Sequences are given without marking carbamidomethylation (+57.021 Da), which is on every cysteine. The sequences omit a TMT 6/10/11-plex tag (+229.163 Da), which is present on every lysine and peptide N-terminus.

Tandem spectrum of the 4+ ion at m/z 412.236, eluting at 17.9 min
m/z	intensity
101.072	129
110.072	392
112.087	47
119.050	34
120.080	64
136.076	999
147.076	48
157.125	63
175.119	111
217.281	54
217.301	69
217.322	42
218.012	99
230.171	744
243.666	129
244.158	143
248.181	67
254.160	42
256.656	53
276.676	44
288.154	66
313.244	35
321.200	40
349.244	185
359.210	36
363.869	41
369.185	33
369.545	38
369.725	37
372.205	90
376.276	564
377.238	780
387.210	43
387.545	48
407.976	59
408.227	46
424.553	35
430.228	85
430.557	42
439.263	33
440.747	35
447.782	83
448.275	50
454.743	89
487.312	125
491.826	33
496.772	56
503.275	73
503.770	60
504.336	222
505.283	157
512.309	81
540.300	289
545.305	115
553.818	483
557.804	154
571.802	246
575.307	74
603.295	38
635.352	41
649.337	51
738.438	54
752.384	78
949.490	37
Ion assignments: immonium Q = 101.07; immonium H = 110.07; immonium R-NH3 = 112.09; immonium F = 120.08; immonium Y = 136.08; whole tag = 230.17; y2-NH3^2+ = 244.16; int. RP = 254.16; y3^2+ = 321.20; a1 = 349.24; int. PDR = 369.19; y7^3+ = 369.55; y4^2+ = 369.73; y1 = 376.28; b1 = 377.24; precursor-NH3^4+ = 407.98; precursor-NH3^4+ isotope = 408.23; y5-NH3^2+ = 439.26; y5^2+ = 447.78; b5^2+ = 454.74; y2-NH3 = 487.31; y6-NH3^2+ = 496.77; b6^2+ = 503.28; y2 = 504.34; y6^2+ = 505.28; a2 = 512.31; b2 = 540.30; y7-NH3^2+ = 545.31; y7^2+ = 553.82; b7^2+ = 571.80; int. PDRPH = 603.30; y8^2+ = 635.35; y4 = 738.44; b4 = 752.38
Peptide candidates:
* FYPDRPHQK	99%
Mods: only the fixed ones | Calculated mass: 1644.9142 Da | Matched intensity: 78% | Observed mass: 1644.915 Da | Residues whose order the peaks leave open: none

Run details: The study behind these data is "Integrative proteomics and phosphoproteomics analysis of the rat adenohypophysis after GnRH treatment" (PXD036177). In terms of species, the sample is from Rattus norvegicus. The sample: material: adenohypophysis; multiplexed conditions: negative control and GnRH (gonadorelin) treated. Proteins were cut into peptides with trypsin. Instrument used: Q Exactive HF. Fragmentation used: HCD.